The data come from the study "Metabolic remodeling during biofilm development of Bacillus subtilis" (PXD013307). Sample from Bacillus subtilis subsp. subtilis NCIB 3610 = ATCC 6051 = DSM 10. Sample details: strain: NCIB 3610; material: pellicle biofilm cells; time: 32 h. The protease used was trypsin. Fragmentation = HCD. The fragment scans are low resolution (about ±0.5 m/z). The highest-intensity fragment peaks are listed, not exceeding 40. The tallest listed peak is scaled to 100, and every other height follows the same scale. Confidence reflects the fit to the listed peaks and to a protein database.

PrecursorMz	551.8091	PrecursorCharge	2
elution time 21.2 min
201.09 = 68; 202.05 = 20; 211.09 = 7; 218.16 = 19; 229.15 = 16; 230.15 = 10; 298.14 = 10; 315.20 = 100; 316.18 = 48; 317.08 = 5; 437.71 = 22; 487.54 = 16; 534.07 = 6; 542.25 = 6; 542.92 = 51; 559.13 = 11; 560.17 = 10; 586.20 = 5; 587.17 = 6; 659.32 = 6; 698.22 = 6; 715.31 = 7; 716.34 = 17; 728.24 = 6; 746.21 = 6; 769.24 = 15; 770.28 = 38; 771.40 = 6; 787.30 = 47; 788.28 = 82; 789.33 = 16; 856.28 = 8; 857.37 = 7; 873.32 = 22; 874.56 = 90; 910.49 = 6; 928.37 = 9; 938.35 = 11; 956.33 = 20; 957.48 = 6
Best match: EANETIKGLK (confidence 95%)
Elemental formula: C47H83N13O17
Calculated monoisotopic mass: 1101.6030 Da
Precursor mass error: +0.6 ppm
Explained intensity: 47%
Backbone bonds with an ion: 5 of 9
Organism: Bacillus subtilis
Order not shown by the fragments: T5-L9
Peak assignments:
201.09 = 68 [b2+]; 202.05 = 20 [?]; 211.09 = 7 [?]; 218.16 = 19 [?]; 229.15 = 16 [?]; 230.15 = 10 [?]; 298.14 = 10 [b3-NH3+]; 315.20 = 100 [b3+]; 316.18 = 48 [?]; 317.08 = 5 [?]; 437.71 = 22 [?]; 487.54 = 16 [y9++]; 534.07 = 6 [?]; 542.25 = 6 [?]; 542.92 = 51 [precursor-H2O++]; 559.13 = 11 [?]; 560.17 = 10 [?]; 586.20 = 5 [?]; 587.17 = 6 [?]; 659.32 = 6 [y6+]; 698.22 = 6 [?]; 715.31 = 7 [?]; 716.34 = 17 [?]; 728.24 = 6 [?]; 746.21 = 6 [?]; 769.24 = 15 [b7-NH3+]; 770.28 = 38 [?]; 771.40 = 6 [?]; 787.30 = 47 [?]; 788.28 = 82 [y7+]; 789.33 = 16 [y7+ M+1]; 856.28 = 8 [?]; 857.37 = 7 [?]; 873.32 = 22 [?]; 874.56 = 90 [?]; 910.49 = 6 [?]; 928.37 = 9 [a9+]; 938.35 = 11 [b9-H2O+]; 956.33 = 20 [b9+]; 957.48 = 6 [b9+ M+1]